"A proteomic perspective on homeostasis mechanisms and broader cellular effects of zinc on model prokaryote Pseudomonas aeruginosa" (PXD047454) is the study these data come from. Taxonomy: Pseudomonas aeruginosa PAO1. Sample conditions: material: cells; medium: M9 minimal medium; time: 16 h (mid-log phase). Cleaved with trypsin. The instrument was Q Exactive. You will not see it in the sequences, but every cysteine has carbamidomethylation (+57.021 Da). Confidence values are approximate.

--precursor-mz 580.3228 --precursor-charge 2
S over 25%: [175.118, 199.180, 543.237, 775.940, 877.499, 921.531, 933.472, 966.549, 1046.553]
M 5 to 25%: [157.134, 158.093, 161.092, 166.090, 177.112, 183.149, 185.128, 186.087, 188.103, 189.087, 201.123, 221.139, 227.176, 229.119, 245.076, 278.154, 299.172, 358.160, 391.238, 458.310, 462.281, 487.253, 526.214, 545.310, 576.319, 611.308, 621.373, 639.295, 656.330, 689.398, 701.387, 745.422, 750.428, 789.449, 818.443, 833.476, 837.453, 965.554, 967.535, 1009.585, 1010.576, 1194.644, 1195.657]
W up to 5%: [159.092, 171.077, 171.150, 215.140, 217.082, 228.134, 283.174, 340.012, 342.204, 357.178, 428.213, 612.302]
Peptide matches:
#1 ILDELNALMK [99%]
Mods: none
Matched intensity: 35%
Bond coverage: 8 of 9
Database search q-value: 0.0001
Protein's organism: Pseudomonas aeruginosa
Precursor neutral mass: 1158.631 Da
Order not fixed by the main ion series: M9-K10
Peak labels: a2 (199.180), b2 (227.176), y2 (278.154), internal-LNA (299.172), b3 (342.204), internal-ELN (357.178), internal-LDE (358.160), y3 (391.238), internal-ELNA (428.213), y4 (462.281), y5 (576.319), y6 (689.398), y7 (818.443), y8 (933.472), y9 (1046.553)
Looks chimeric with: TSSLRPIFSEYGLIR (3+), giving y1 (175.118), b2 (189.087), y4 (458.310), b5 (545.310), y5 (621.373), y7 (837.453)